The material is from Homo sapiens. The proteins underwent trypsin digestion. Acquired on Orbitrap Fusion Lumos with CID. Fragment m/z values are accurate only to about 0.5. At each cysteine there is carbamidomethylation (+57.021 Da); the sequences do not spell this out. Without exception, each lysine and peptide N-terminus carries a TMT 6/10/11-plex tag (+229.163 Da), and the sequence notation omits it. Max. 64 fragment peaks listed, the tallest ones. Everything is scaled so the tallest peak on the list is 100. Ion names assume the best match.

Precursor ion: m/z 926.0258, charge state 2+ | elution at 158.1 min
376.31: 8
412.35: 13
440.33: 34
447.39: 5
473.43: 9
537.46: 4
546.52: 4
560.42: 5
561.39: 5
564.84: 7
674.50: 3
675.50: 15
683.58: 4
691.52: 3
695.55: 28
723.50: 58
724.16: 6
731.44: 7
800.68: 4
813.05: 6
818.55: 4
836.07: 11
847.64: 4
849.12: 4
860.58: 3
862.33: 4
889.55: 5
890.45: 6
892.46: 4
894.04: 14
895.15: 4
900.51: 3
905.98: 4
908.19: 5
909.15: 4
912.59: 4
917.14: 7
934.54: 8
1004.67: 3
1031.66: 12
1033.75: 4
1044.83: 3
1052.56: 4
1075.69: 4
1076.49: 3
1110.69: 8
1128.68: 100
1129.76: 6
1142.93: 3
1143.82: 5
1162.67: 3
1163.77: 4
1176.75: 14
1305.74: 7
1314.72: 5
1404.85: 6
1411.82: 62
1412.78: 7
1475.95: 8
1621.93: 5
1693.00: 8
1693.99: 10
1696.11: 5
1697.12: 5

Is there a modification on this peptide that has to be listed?
No, none.

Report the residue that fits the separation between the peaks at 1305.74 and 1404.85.
They sit 99.11 apart, and that matches valine (V) (residue mass 99.07).

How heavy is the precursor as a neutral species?
1850.037 Da, obtained as 2 × (m/z − 1.00728).

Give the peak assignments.
376.31 = y1, 447.39 = y2, 546.52 = y3, 675.50 = y4, 934.54 = y7, 1031.66 = y8, 1128.68 = y9, 564.84 = y9++, 1314.72 = y10, 1411.82 = y11, 440.33 = b2, 537.46 = b3, 723.50 = b4, 1176.75 = b9, 1305.74 = b10, 1404.85 = b11, 1475.95 = b12, 860.58 = y6-NH3, 1110.69 = y9-H2O, 412.35 = a2, 695.55 = a4, 1033.75 = a8, 917.14 = precursor-H2O++, 1129.76 = y9 iso1, 1412.78 = y11 iso1

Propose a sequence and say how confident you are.
PLPWPPGSDEVAK (near certain, 99%)